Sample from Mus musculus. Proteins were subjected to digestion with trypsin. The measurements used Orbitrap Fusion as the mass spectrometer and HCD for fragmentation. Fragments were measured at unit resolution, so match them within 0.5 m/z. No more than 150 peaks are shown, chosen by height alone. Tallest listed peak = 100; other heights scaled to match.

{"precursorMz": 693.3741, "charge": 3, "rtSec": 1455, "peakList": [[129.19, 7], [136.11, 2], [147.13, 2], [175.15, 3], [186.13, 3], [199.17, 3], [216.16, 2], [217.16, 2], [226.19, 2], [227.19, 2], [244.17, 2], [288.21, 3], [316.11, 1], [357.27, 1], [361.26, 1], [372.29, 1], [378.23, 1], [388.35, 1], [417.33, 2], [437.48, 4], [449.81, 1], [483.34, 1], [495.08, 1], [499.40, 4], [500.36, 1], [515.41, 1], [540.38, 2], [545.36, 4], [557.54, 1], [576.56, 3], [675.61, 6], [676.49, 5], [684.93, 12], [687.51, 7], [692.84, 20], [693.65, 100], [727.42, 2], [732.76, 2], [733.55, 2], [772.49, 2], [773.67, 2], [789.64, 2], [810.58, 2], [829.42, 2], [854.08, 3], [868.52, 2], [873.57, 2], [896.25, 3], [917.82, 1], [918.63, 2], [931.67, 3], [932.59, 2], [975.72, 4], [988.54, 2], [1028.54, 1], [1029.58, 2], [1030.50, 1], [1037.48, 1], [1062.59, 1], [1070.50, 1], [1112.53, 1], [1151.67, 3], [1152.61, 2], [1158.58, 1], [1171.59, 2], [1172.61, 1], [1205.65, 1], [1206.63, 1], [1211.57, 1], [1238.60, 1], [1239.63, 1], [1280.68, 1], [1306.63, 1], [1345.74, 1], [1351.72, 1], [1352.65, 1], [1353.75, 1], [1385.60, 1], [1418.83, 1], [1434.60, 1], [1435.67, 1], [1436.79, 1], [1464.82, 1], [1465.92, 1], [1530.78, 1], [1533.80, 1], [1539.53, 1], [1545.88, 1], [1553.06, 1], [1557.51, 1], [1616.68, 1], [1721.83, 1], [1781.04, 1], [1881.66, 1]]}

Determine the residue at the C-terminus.
R, arginine.

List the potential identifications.
1. KDKEIIAEYDTQVKEIR	near certain, 99%

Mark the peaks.
175.15 → y1
288.21 → y2
417.33 → y3
545.36 → y4
772.49 → y6
873.57 → y7
437.48 → y7²⁺
988.54 → y8
495.08 → y8²⁺
1151.67 → y9
576.56 → y9²⁺
1280.68 → y10
1351.72 → y11
1464.82 → y12
732.76 → y12²⁺
789.64 → y13²⁺
854.08 → y14²⁺
917.82 → y15²⁺
975.72 → y16²⁺
244.17 → b2
372.29 → b3
727.42 → b6
1205.65 → b10
1306.63 → b11
1533.80 → b13
896.25 → b15²⁺
226.19 → b2-H2O
227.19 → b2-NH3
216.16 → a2
1062.59 → a9
687.51 → precursor-H2O³⁺
136.11 → imm. Y
1152.61 → y9 13C
1206.63 → b10 13C
1352.65 → y11 13C
1465.92 → y12 13C